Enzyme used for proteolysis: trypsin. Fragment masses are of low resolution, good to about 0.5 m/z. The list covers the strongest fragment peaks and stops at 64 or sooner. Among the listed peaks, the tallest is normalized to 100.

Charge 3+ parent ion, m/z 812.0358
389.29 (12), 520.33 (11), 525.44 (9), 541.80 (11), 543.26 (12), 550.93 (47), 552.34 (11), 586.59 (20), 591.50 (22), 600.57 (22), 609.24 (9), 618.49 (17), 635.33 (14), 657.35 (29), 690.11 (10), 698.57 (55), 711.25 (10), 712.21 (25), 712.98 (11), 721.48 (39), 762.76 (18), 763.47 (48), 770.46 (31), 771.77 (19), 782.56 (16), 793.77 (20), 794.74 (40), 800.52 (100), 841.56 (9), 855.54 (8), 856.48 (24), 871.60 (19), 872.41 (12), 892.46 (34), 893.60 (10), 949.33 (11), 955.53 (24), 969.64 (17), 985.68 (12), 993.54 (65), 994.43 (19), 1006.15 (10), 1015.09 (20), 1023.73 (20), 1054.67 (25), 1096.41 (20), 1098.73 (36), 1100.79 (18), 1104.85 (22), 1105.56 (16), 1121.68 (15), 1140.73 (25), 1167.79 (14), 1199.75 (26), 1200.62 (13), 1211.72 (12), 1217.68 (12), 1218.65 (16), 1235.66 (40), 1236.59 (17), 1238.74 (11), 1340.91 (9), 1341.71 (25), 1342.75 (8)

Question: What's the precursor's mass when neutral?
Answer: Neutral mass = 3 × (m/z − 1.00728) = 2433.086 Da.

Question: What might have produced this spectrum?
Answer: MGHMTVLTNDVNQTEQDMYAK(+8.01) (prob. 99%)

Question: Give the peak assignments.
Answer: 389.29 (y3), 520.33 (y4), 541.80 (b10-H2O²⁺), 550.93 (b10²⁺), 591.50 (b11-H2O²⁺), 600.57 (b11²⁺), 618.49 (y10²⁺), 635.33 (y5), 657.35 (b6 or b12²⁺), 721.48 (b13²⁺), 763.47 (y6), 770.46 (b7), 782.56 (y13²⁺), 871.60 (b8), 872.41 (b8 isotope), 892.46 (y7), 893.60 (y7 isotope), 985.68 (b9), 993.54 (y8), 994.43 (y8 isotope), 1023.73 (b18²⁺), 1121.68 (y9), 1140.73 (b20²⁺), 1199.75 (b11), 1200.62 (b11 isotope), 1218.65 (y10-NH3), 1235.66 (y10), 1236.59 (y10 isotope)

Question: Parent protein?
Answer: N5-carboxyaminoimidazole ribonucleotide synthase (purK, Q99V32), residues 349 to 369.

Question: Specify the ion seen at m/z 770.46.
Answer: Identity of m/z 770.46: b7 - the first 7 residues (MGHMTVL), charge 1+.